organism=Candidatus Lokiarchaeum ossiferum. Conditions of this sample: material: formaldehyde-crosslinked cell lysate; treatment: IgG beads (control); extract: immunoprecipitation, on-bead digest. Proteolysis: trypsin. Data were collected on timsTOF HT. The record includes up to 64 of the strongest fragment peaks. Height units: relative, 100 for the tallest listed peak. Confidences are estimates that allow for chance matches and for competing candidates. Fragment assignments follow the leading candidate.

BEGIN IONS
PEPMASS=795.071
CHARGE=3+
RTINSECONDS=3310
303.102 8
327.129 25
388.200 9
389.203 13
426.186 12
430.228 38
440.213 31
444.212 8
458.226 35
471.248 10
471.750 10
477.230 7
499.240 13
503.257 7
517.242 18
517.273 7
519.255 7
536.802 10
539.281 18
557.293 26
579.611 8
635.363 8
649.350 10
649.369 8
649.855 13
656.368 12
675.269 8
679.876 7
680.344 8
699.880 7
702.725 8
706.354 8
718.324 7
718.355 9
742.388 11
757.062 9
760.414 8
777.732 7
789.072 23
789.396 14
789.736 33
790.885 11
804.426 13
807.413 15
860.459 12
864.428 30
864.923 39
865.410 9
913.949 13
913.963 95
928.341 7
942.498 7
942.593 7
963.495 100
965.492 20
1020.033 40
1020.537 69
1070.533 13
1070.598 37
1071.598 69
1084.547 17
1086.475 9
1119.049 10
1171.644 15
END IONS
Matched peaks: 804.426 (y7), 471.248 (y8^2+), 649.350 (y11^2+), 742.388 (y13^2+), 864.428 (y15^2+), 913.963 (y16^2+), 963.495 (y17^2+), 1020.033 (y18^2+), 1084.547 (y19^2+), 458.226 (b5), 557.293 (b6), 656.368 (b7), 1086.475 (b11), 1119.049 (b21^2+), 327.129 (b4-H2O), 440.213 (b5-H2O), 539.281 (b6-H2O), 430.228 (a5), 789.072 (parent-H2O^3+), 789.396 (parent-NH3^3+), 471.750 (y8^2+ iso1), 649.855 (y11^2+ iso1), 789.736 (parent-NH3^3+ iso1), 864.923 (y15^2+ iso1), 1020.537 (y18^2+ iso1)
Interpretation: GGTELVVDEADRSIHDALC[Carbamidomethyl]VVK (0.90)
Modifications: carbamidomethylation on C19
Intensity explained: 61%
Observed mass: 2382.191 Da